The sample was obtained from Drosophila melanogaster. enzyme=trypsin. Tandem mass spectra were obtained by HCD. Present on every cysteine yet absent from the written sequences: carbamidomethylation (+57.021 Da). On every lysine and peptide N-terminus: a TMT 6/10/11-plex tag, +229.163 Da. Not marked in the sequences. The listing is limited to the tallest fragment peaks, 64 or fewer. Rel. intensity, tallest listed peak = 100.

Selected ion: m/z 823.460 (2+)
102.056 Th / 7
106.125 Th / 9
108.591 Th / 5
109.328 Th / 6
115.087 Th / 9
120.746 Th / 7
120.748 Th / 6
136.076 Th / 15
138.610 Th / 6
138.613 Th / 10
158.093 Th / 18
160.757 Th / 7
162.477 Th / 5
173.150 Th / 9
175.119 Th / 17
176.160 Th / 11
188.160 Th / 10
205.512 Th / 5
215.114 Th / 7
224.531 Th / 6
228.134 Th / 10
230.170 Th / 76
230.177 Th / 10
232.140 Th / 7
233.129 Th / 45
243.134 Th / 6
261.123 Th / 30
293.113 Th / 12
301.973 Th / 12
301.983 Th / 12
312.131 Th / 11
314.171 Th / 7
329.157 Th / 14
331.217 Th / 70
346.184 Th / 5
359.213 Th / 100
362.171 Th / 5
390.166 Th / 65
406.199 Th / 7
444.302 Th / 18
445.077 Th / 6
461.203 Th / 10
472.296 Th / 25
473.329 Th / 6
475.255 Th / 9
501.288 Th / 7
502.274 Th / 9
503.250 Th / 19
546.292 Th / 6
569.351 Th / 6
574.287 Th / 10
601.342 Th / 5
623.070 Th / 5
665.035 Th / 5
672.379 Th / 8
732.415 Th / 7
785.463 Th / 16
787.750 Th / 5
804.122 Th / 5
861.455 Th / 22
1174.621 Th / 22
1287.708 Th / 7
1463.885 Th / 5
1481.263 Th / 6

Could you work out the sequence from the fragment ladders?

The neutral mass of the precursor (m/z 823.460, 2+) is 1644.905 Da.

From the C-terminus, the y series, with water plus one proton (19.018) as its origin:
y1 175.119: +156.101 = R
y2 232.140: +57.021 = G
y3 346.184: +114.044 = N
y? 502.274: +156.090 = a gap that may be R, or G + V (this step gives no order)
y? 601.342: +99.068 = V
y? 672.379: +71.037 = A
y? 785.463: +113.084 = L/I
y? 1174.621: +389.158 = residues left unassigned
y? 1287.708: +113.087 = L/I
Interval from the last y ion to the full peptide (MH+): 358.20 = E with the terminal +229.16

The b series goes from the N-terminus, and its starting value is a proton (1.007):
b1 359.213: +358.206 = E with the terminal +229.16
b2 472.296: +113.083 = L/I
b3 569.351: +97.055 = P
b4 732.415: +163.064 = Y
b5 861.455: +129.040 = E

These singly charged ions give only part of the sequence: ELPYELAV[156.090]NGR. Mass does not tell L from I, so L stands for either.

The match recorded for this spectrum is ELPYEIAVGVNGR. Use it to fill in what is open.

The gap of 156.090 is GV, calculated 156.090.
Peptide mass: 1644.904 Da (calculated).

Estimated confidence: 99%
Fragment assignments: immonium E (102.056), immonium Y (136.076), y1-NH3 (158.093), y1 (175.119), y2-NH3 (215.114), internal-AVG (228.134), intact tag (230.170), y2 (232.140), internal-PY-CO (233.129), internal-EI (243.134), internal-PY (261.123), internal-YE (293.113), internal-EIA (314.171), y3-NH3 (329.157), a1 (331.217), y3 (346.184), b1 (359.213), internal-PYE (390.166), internal-YEI (406.199), a2 (444.302), b2 (472.296), y5 (502.274), internal-LPYE (503.250), b3 (569.351), internal-PYEIA (574.287), y6 (601.342), y7 (672.379), b4 (732.415), y8 (785.463), b5 (861.455), y11 (1174.621), y12 (1287.708)